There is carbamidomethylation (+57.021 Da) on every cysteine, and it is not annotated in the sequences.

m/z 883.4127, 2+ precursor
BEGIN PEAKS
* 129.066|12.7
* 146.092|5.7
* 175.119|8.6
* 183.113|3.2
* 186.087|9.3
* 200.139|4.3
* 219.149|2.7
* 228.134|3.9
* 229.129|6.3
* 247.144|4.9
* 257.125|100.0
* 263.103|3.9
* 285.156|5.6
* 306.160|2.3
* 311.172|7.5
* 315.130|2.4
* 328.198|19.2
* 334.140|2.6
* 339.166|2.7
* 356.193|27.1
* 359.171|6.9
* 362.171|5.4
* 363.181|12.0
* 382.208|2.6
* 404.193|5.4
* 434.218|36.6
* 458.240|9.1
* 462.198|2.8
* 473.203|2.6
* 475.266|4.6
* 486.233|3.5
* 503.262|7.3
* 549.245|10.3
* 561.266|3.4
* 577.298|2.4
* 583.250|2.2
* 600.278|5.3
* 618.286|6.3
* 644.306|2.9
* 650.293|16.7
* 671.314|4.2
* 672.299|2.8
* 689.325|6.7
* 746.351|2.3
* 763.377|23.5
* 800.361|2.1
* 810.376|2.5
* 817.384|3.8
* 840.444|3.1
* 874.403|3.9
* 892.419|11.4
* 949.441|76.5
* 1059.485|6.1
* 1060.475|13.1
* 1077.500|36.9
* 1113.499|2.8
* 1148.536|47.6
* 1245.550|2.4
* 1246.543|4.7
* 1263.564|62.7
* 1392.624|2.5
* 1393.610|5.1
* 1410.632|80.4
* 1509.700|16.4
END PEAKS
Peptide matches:
- AGQVFDAQGELTDAGMR | 0.99
Modified residues: none; Theoretical neutral mass: 1764.8101 Da; Explained intensity: 93%; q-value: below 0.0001; Measured neutral mass: 1764.811 Da
Identified fragments:
BEGIN PEAKS
* 129.066|12.7 = b2
* 146.092|5.7 = n/a
* 175.119|8.6 = y1
* 183.113|3.2 = n/a
* 186.087|9.3 = internal GQ
* 200.139|4.3 = internal QV-CO
* 219.149|2.7 = internal VF-CO
* 228.134|3.9 = internal QV
* 229.129|6.3 = a3
* 247.144|4.9 = internal VF
* 257.125|100.0 = b3
* 263.103|3.9 = internal FD
* 285.156|5.6 = internal GQV
* 306.160|2.3 = y2
* 311.172|7.5 = n/a
* 315.130|2.4 = internal DAQ
* 328.198|19.2 = a4
* 334.140|2.6 = internal FDA
* 339.166|2.7 = b4-NH3
* 356.193|27.1 = b4
* 359.171|6.9 = n/a
* 362.171|5.4 = internal VFD
* 363.181|12.0 = y3
* 382.208|2.6 = n/a
* 404.193|5.4 = n/a
* 434.218|36.6 = y4
* 458.240|9.1 = n/a
* 462.198|2.8 = internal FDAQ
* 473.203|2.6 = n/a
* 475.266|4.6 = a5
* 486.233|3.5 = b5-NH3
* 503.262|7.3 = b5
* 549.245|10.3 = y5
* 561.266|3.4 = n/a
* 577.298|2.4 = n/a
* 583.250|2.2 = n/a
* 600.278|5.3 = b6-H2O
* 618.286|6.3 = b6
* 644.306|2.9 = n/a
* 650.293|16.7 = y6
* 671.314|4.2 = b7-H2O
* 672.299|2.8 = b7-NH3
* 689.325|6.7 = b7
* 746.351|2.3 = y7-NH3
* 763.377|23.5 = y7
* 800.361|2.1 = b8-NH3
* 810.376|2.5 = y15-H2O++
* 817.384|3.8 = b8
* 840.444|3.1 = n/a
* 874.403|3.9 = b9
* 892.419|11.4 = y8
* 949.441|76.5 = y9
* 1059.485|6.1 = y10-H2O
* 1060.475|13.1 = y10-NH3
* 1077.500|36.9 = y10
* 1113.499|2.8 = n/a
* 1148.536|47.6 = y11
* 1245.550|2.4 = y12-H2O
* 1246.543|4.7 = y12-NH3
* 1263.564|62.7 = y12
* 1392.624|2.5 = y13-H2O
* 1393.610|5.1 = y13-NH3
* 1410.632|80.4 = y13
* 1509.700|16.4 = y14
END PEAKS

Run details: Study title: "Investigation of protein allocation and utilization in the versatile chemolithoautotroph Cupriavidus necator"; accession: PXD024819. The sample analysed here came from Cupriavidus necator H16. Experimental condition: strain: H16 (DSM 428); genome: GCA_000009285.2; material: whole cells; setting: chemostat steady state; medium: minimal medium, ammonium limitation (fructose carbon source); dilution rate: 0.20 per hour. Proteins were cut into peptides with trypsin. Mass spectrometer Q Exactive HF, fragmentation HCD.